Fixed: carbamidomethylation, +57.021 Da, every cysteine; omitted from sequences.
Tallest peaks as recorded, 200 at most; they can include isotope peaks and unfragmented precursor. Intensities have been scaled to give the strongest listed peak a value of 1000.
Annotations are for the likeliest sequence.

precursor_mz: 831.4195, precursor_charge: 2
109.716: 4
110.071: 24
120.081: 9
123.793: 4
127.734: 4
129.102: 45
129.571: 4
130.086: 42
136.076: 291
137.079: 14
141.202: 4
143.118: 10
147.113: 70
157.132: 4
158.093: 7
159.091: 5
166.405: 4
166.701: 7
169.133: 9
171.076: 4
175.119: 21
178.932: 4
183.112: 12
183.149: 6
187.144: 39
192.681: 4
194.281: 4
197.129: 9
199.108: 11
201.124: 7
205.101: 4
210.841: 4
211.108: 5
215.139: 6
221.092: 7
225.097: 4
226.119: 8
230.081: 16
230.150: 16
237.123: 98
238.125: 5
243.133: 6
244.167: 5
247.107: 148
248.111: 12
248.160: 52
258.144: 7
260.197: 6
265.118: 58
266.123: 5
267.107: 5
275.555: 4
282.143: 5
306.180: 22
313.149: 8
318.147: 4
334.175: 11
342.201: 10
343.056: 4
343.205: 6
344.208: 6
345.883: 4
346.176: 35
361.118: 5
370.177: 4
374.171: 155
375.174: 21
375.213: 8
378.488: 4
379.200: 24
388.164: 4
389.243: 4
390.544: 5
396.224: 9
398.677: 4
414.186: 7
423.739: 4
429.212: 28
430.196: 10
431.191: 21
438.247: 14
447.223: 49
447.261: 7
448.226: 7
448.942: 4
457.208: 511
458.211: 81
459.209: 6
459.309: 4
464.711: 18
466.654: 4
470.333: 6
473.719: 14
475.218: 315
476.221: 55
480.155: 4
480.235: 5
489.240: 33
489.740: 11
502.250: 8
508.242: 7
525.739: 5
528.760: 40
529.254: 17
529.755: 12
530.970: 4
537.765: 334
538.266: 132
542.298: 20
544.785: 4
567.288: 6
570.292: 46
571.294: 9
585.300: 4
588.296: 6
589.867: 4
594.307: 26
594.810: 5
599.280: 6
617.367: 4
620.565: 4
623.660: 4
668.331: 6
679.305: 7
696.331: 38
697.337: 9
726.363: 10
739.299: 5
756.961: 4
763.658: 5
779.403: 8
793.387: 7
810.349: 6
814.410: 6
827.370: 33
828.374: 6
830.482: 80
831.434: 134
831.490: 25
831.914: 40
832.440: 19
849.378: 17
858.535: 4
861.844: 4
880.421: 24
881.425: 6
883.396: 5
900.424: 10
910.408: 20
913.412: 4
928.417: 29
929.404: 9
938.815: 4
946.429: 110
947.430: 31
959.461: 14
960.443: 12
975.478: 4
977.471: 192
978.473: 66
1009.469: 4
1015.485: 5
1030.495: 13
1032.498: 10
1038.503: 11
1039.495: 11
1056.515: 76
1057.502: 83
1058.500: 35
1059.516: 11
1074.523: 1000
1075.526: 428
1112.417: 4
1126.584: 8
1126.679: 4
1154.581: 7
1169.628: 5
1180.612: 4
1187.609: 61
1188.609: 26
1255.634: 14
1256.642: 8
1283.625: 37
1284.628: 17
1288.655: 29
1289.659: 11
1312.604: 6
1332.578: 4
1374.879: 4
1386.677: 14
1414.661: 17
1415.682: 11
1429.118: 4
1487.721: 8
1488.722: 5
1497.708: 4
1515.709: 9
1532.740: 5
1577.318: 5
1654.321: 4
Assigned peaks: [(147.113, "y1"), (248.160, "y2"), (379.200, "y3"), (508.242, "y4"), (793.387, "y6"), (880.421, "y7"), (977.471, "y8"), (489.240, "y8²⁺"), (1074.523, "y9"), (537.765, "y9²⁺"), (1187.609, "y10"), (594.307, "y10²⁺"), (1288.655, "y11"), (726.363, "y12²⁺"), (211.108, "b2"), (374.171, "b3"), (475.218, "b4"), (588.296, "b5"), (1154.581, "b10"), (1283.625, "b11"), (1414.661, "b12"), (1515.709, "b13"), (129.102, "y1-H2O"), (130.086, "y1-NH3"), (230.150, "y2-H2O"), (959.461, "y8-H2O"), (960.443, "y8-NH3"), (480.235, "y8-H2O²⁺"), (1056.515, "y9-H2O"), (1057.502, "y9-NH3"), (528.760, "y9-H2O²⁺"), (529.254, "y9-NH3²⁺"), (585.300, "y10-H2O²⁺"), (457.208, "b4-H2O"), (570.292, "b5-H2O"), (668.331, "b6-NH3"), (1497.708, "b13-H2O"), (183.112, "a2"), (346.176, "a3"), (447.223, "a4"), (1126.584, "a10"), (1255.634, "a11"), (1386.677, "a12"), (1487.721, "a13"), (187.144, "int(TL-CO)"), (197.129, "int(TL-H2O)"), (215.139, "int(TL)"), (237.123, "int(YT-CO)"), (247.107, "int(YT-H2O)"), (265.118, "int(YT)"), (282.143, "int(PPS)"), (438.247, "int(PPSR)"), (567.288, "int(PPSRE)"), (599.280, "int(PSREE)"), (696.331, "int(PPSREE)"), (136.076, "Y immonium"), (137.079, "Y immonium 13C"), (238.125, "int(YT-CO) 13C"), (248.111, "int(YT-H2O) 13C"), (266.123, "int(YT) 13C"), (375.174, "b3 13C"), (448.226, "a4 13C"), (458.211, "b4-H2O 13C"), (476.221, "b4 13C"), (489.740, "y8²⁺ 13C"), (529.755, "y9-NH3²⁺ 13C"), (538.266, "y9²⁺ 13C"), (571.294, "b5-H2O 13C"), (594.810, "y10²⁺ 13C"), (697.337, "int(PPSREE) 13C"), (881.425, "y7 13C"), (978.473, "y8 13C"), (1058.500, "y9-NH3 13C"), (1075.526, "y9 13C"), (1188.609, "y10 13C"), (1256.642, "a11 13C"), (1284.628, "b11 13C"), (1289.659, "y11 13C"), (1488.722, "a13 13C")]
Interpretation: (pyro)-QVYTLPPSREEMTK
Estimated confidence: 99%
PTMs: cyclisation to pyroglutamate on the N-terminus
Chemical formula: C73H116N18O24S
Calculated monoisotopic mass: 1660.8131 Da
Observed mass: 1660.824 Da
Stretches of unproven order: Q1-V2, R9-E10

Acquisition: The material is from Homo sapiens. Fragmentation technique: HCD.